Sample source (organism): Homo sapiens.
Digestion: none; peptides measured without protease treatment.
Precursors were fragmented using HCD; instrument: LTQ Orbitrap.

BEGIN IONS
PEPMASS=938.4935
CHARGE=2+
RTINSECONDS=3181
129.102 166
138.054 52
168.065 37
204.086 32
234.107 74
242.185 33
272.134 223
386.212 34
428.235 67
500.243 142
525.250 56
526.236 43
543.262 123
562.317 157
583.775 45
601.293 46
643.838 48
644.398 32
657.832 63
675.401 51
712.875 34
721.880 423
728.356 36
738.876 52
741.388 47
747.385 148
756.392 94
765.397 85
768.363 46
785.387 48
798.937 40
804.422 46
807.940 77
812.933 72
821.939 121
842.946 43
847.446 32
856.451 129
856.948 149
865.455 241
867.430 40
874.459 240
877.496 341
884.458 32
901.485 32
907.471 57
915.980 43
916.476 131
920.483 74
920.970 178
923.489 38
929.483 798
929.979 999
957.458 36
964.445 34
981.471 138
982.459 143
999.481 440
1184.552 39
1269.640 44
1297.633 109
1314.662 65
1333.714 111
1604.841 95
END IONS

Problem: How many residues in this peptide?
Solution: Peptide length = 16 residues.

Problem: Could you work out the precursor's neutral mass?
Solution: The value is 1874.972 Da, the product of (m/z − 1.00728) and 2.

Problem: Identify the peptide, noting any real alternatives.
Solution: RDRDLEVDTTLKSLSQ
Assignment confidence: very strong, 99%
Alternative assignments: none found

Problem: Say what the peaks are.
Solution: 234.107 (y2), 562.317 (y5), 675.401 (y6), 877.496 (y8), 1333.714 (y12), 1604.841 (y14), 272.134 (b2), 428.235 (b3), 543.262 (b4), 785.387 (b6), 884.458 (b7), 999.481 (b8), 500.243 (b8²⁺), 601.293 (b10²⁺), 1314.662 (b11), 657.832 (b11²⁺), 721.880 (b12²⁺), 765.397 (b13²⁺), 821.939 (b14²⁺), 865.455 (b15²⁺), 525.250 (b4-H2O), 526.236 (b4-NH3), 768.363 (b6-NH3), 867.430 (b7-NH3), 981.471 (b8-H2O), 982.459 (b8-NH3), 1184.552 (b10-NH3), 1297.633 (b11-NH3), 712.875 (b12-H2O²⁺), 756.392 (b13-H2O²⁺), 812.933 (b14-H2O²⁺), 856.451 (b15-H2O²⁺), 856.948 (b15-NH3²⁺), 929.483 (prec-H2O²⁺), 929.979 (prec-NH3²⁺), 242.185 (int LK)